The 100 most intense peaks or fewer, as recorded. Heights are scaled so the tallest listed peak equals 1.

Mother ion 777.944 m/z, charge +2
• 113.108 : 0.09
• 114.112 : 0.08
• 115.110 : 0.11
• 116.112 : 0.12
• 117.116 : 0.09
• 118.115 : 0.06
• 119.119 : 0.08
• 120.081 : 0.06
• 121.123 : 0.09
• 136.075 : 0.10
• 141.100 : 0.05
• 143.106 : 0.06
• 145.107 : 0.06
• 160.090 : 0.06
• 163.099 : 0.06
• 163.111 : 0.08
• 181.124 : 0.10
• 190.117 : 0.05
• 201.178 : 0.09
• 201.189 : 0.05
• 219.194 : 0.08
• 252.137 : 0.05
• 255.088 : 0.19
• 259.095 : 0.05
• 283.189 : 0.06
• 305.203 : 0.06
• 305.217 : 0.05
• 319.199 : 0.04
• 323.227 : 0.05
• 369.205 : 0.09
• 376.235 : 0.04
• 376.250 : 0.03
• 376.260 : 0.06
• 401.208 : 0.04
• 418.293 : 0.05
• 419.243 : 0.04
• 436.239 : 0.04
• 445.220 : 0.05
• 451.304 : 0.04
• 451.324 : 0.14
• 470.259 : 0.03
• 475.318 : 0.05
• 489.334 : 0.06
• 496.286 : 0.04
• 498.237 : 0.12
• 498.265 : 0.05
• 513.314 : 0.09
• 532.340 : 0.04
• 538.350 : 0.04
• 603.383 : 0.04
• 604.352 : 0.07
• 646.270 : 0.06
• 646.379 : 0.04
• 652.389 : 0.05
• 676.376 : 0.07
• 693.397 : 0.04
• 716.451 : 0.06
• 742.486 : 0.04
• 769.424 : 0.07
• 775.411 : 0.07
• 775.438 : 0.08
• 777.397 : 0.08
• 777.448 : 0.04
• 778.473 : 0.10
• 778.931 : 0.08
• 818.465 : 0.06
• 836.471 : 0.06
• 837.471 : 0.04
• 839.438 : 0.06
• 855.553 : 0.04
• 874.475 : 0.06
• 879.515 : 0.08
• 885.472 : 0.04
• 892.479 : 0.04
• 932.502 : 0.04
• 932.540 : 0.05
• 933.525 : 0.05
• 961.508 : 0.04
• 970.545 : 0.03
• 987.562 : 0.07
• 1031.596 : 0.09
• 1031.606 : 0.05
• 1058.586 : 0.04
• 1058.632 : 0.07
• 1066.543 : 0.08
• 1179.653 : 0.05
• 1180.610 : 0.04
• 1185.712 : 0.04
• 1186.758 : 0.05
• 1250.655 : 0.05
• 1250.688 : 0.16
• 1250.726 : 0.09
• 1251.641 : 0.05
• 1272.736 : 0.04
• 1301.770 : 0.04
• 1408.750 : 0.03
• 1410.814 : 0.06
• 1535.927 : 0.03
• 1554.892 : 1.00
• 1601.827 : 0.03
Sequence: (+304.21)-ALNLYYPLAGR
How sure: 90%
Formula: C66[13C]7H115N18[15N]O18
Calculated monoisotopic mass: 1553.8873 Da
Bonds covered: 6 of 10
From protein: Spermidine hydroxycinnamoyl transferase (Ahy_B06g084194, A0A444YRA6)
Position in protein: 61-71
Peak assignments: 113.11 reporter ion, 114.11 reporter ion, 115.11 reporter ion, 116.11 reporter ion, 117.12 reporter ion, 118.12 reporter ion, 119.12 reporter ion, 121.12 reporter ion, 136.08 Imm-Y, 376.25 b(1), 489.33 b(2), 496.29 y(5)-NH3, 513.31 y(5), 603.38 b(3), 676.38 y(6), 716.45 b(4), 769.42 prec-NH3++, 839.44 y(7), 879.52 b(5), 1179.65 y(10), 1554.89 prec

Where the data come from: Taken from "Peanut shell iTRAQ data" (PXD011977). The sample is from Arachis hypogaea. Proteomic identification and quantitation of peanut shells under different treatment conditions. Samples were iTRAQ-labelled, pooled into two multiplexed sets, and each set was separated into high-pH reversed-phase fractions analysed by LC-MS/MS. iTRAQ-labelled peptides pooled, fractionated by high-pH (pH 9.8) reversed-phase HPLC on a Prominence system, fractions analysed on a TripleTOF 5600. Experimental condition: run type: fraction series; material: shell; extract: high-pH reversed-phase peptide fraction; itraq channels: mixed treatment conditions. The protease used was trypsin. Instrument | TripleTOF 5600.